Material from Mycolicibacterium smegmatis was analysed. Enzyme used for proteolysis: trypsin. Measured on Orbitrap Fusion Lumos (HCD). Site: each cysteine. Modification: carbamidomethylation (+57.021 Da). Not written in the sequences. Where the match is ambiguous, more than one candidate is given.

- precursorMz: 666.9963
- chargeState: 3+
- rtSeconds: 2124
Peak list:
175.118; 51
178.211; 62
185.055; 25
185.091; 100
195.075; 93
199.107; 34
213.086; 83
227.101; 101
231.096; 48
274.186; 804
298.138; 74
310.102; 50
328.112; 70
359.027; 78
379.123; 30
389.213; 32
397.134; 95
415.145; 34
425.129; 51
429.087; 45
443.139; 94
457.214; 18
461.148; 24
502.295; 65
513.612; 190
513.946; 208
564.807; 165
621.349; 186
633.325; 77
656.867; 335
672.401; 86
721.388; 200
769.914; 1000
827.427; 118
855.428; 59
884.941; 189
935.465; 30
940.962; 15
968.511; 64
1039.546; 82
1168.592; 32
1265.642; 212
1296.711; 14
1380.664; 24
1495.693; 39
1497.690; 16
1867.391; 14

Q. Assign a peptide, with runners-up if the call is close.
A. ETDDPEAIQRGDAVLDVR
Estimated probability: 99%
Also possible: none

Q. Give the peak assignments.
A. 769.91 y14(2+) | 274.19 y2 | 656.87 y12(2+) | 721.39 y13(2+) | 884.94 y16(2+) | 621.35 y11(2+) | 564.81 y10(2+) | 827.43 y15(2+) | 227.10 internal PE | 443.14 b4-H2O | 672.40 y6 | 213.09 b2-H2O | 298.14 internal PEA | 328.11 b3-H2O | 502.30 y4 | 175.12 y1 | 231.10 b2 | 199.11 internal PE-CO | 389.21 y3 | 935.47 y17(2+) | 461.15 b4 | 457.21 internal QRGD

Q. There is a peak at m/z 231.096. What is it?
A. m/z: 231.096 | Ion: b2 | Description: the first 2 residues (ET), charge 1+

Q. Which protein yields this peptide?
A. Serine aminopeptidase S33 domain-containing protein (MSMEI_2550, I7FJU5), residues 306 to 323 (other genes whose proteins hold it: 1).

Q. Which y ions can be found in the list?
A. y1, y2, y3, y4, y6, y10, y11, y12, y13, y14, y15, y16 and y17.

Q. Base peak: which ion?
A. m/z 769.914 = y14(2+); the last 14 residues (PEAIQRGDAVLDVR), charge 2+.